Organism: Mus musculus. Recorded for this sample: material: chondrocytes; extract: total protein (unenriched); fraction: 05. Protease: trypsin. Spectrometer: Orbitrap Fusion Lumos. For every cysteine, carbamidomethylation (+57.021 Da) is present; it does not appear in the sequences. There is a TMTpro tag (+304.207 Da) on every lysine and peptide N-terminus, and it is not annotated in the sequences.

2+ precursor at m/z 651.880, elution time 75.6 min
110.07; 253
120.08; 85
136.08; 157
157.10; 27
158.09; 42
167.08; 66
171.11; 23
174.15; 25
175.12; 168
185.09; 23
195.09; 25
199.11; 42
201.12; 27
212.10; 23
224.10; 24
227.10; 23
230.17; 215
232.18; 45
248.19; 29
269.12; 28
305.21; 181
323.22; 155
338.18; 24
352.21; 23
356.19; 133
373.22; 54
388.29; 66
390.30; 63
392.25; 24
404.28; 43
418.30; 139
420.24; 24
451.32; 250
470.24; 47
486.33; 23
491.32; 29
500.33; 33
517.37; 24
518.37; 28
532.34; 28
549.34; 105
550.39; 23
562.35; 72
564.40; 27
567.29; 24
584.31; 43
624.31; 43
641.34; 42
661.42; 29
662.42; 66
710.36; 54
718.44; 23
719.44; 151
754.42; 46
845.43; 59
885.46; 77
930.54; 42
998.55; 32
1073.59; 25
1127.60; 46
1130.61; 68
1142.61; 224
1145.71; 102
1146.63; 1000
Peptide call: LMLGPNPTR - 99%
Share of listed intensity explained: 29% | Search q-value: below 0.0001 | Order taken from the database: P5-N6, P7-T8
Peak assignments: 158.09 -> y1-NH3 | 175.12 -> y1 | 269.12 -> GPN internal | 305.21 -> whole tag | 356.19 -> y3-NH3 | 373.22 -> y3 | 390.30 -> a1 | 418.30 -> b1 | 470.24 -> y4-NH3 | 549.34 -> b2 | 567.29 -> y5-NH3 | 584.31 -> y5 | 624.31 -> y6-NH3 | 641.34 -> y6 | 662.42 -> b3 | 719.44 -> b4 | 754.42 -> y7 | 885.46 -> y8 | 930.54 -> b6